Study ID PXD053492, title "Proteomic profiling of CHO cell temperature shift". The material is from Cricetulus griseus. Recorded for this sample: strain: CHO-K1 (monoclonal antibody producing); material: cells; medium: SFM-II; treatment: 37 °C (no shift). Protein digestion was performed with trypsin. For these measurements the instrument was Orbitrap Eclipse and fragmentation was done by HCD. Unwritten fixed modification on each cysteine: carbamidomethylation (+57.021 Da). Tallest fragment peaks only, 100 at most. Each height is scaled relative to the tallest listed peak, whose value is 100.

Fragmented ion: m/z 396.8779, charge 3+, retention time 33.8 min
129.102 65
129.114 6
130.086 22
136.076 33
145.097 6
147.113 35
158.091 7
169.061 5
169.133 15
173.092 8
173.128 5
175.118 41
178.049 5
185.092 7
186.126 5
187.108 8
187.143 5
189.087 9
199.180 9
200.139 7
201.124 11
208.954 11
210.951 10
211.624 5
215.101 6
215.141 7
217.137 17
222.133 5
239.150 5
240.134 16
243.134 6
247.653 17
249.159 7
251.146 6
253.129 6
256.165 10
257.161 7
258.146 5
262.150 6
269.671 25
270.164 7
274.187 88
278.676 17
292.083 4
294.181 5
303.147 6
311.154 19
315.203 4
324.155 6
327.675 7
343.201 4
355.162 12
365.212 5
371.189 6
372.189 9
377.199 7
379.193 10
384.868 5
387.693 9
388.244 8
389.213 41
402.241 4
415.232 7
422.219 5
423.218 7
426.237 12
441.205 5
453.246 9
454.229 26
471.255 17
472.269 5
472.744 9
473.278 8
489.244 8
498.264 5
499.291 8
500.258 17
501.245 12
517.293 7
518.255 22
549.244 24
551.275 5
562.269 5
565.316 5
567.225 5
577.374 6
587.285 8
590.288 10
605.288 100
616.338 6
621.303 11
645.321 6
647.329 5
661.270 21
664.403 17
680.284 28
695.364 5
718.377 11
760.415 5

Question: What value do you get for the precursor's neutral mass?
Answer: Computed: 1187.612 Da. Method: (m/z − 1.00728) × 3.

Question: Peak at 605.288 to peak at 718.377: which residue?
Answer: The gap equals 113.089 and corresponds to leucine or isoleucine (L/I), which has a residue mass of 113.084.

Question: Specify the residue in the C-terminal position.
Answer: Arginine, symbol R.

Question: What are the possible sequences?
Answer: QKDVLSEDVR, probability 0.99

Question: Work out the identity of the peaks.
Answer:
- 175.118: y1
- 274.187: y2
- 389.213: y3
- 518.255: y4
- 605.288: y5
- 303.147: y5^2
- 718.377: y6
- 257.161: b2
- 372.189: b3
- 471.255: b4
- 158.091: y1-NH3
- 239.150: b2-H2O
- 240.134: b2-NH3
- 355.162: b3-NH3
- 453.246: b4-H2O
- 454.229: b4-NH3
- 327.675: b6-NH3^2
- 129.114: R immonium

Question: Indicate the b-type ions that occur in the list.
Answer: b2, b3 and b4.